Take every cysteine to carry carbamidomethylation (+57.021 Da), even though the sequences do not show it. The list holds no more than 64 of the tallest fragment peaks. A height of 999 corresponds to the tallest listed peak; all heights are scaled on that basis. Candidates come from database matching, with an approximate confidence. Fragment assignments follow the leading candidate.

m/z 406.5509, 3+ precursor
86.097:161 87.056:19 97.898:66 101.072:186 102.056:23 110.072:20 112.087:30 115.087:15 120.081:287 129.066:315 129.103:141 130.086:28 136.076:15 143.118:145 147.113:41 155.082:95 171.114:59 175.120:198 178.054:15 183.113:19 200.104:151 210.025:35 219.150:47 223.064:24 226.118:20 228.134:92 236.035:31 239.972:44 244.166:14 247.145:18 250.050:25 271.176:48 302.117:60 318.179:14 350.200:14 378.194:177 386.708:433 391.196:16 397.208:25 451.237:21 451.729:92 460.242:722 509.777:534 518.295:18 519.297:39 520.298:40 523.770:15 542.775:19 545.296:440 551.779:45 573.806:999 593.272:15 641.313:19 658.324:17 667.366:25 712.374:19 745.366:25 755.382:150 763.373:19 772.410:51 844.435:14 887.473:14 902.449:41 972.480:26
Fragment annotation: y1 = 175.120, y3 = 391.196, y6 = 772.410, y6(2+) = 386.708, y7(2+) = 460.242, y8(2+) = 509.777, y9(2+) = 545.296, y10(2+) = 573.806, b2 = 129.066, b3 = 200.104, y5-NH3 = 658.324, y6-NH3 = 755.382, y6-NH3(2+) = 378.194, y7-NH3 = 902.449, y7-H2O(2+) = 451.237, y7-NH3(2+) = 451.729, a2 = 101.072, internal AV-CO = 143.118, internal AV = 171.114, internal VF-CO = 219.150, internal PQ = 226.118, internal GAV = 228.134, internal VF = 247.145, immonium E = 102.056, immonium R-NH3 = 112.087, immonium F = 120.081
Ranking:
1) AGAVFPQRSER [0.99]
Chemical formula: C52H84N18O16; Precursor error: -0.3 ppm; Intensity explained: 80%; Cleavages seen: 7 of 10; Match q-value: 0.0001; Neutral mass: 1216.631 Da; Stretches of unproven order: P6-R8, S9-E10

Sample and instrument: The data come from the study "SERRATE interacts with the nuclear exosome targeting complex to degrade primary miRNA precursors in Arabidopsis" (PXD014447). Taxonomy: Arabidopsis thaliana. Flowers ground in liquid nitrogen, lysed, anti-GFP or anti-FLAG magnetic microbead IP (μMACS), elution, trypsin digestion; nanoLC-MS/MS on EASY-nanoLC-1000 with Q Exactive Plus; Mascot/Proline, spectral counting. The peptides come from proteins digested with trypsin.